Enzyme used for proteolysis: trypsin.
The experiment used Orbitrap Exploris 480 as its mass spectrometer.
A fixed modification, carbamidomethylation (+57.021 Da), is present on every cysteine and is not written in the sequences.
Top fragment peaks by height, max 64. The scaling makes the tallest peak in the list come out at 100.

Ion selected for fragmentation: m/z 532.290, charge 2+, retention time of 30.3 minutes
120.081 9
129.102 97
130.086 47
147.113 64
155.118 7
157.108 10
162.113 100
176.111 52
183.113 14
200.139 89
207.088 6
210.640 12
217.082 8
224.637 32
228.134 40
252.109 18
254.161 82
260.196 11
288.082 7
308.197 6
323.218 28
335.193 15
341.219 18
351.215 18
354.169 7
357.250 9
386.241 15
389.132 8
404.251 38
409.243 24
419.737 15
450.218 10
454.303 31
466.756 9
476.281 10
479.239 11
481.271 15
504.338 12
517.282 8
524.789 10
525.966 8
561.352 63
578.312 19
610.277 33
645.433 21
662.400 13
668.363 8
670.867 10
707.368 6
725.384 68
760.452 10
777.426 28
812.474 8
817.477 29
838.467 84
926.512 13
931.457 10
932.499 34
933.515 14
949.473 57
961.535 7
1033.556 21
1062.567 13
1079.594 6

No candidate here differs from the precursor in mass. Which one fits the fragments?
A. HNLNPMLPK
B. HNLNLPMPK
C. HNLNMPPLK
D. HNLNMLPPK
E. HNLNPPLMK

C fits best.

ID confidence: 99%
Fragment ions:
- y1-18, 129.102
- y1-17, 130.086
- y1, 147.113
- b2, 252.109
- y2, 260.196
- b6(2+), 354.169
- y3, 357.250
- y4, 454.303
- b4, 479.239
- b5, 610.277
- y7, 812.474
- y8, 926.512
Likely co-fragmented peptide: RPPPLTDGDIKGSLK (3+), giving b2 254.161, b3 351.215, y4 404.251, b5 561.352, y6 645.433, b6 662.400, y7 760.452, b7 777.426, y8 817.477, y9 932.499, b9 949.473, y10 1033.556